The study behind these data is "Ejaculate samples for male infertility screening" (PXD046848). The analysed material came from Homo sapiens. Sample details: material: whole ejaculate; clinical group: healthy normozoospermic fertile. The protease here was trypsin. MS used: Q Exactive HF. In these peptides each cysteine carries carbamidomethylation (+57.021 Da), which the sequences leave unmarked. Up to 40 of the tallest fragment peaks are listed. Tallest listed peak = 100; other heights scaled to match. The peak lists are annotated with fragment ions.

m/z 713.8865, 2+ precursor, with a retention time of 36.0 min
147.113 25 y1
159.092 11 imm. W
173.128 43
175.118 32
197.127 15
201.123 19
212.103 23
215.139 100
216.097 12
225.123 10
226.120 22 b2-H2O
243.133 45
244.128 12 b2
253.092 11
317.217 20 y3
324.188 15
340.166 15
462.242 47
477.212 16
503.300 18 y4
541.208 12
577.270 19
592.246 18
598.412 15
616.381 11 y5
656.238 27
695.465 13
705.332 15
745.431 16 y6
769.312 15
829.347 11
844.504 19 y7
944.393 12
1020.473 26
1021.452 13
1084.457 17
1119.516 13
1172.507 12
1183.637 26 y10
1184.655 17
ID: KDPNQVELWGLK (confidence 99%)
Modifications: none
Chemical formula: C65H103N17O19
Neutral mass: 1425.758 Da
Order not shown by the fragments: K1-D2, P3-Q5, G10-L11